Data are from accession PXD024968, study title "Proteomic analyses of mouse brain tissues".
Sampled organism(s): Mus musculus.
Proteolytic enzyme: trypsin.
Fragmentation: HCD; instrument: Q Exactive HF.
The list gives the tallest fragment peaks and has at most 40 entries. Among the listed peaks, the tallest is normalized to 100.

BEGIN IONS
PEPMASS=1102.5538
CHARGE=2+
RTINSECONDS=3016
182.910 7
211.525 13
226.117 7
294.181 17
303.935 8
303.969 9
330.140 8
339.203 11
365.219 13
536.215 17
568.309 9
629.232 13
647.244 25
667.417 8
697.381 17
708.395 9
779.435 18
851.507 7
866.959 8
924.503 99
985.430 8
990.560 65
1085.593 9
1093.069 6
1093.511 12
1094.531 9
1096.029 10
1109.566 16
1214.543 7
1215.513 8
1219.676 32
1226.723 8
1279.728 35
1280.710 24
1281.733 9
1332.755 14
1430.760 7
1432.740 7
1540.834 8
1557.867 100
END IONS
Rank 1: MADSGGQPQLTQPGKLTEAFK 90%
PTMs: none
Calculated monoisotopic mass: 2203.0943 Da
Mass error: -0.6 ppm
Matched intensity: 51%
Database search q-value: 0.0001
Source protein: Protein NDRG2 (Ndrg2, Q9QYG0)
Protein positions: 288-308
Taxon: Mus musculus
Neutral mass: 2203.093 Da
Order taken from the database: M1-Q7, P8-Q9, T11-Q12, P13-K15, L16-E18, F20-K21
Annotation: 1557.867 (y(14)) | 990.560 (y(9)) | 1219.676 (y(11)) | 647.244 (b(7)) | 779.435 (y(14)^2+) | 294.181 (y(2)) | 1332.755 (y(12)) | 629.232 (b(7)-H2O) | 365.219 (y(3)) | 339.203 (internal-PQL) | 568.309 (internal-PQLTQ) | 708.395 (y(6)) | 330.140 (internal-SGGQ) | 985.430 (b(10)) | 1540.834 (y(14)-NH3) | 226.117 (internal-QP) | 1214.543 (b(12))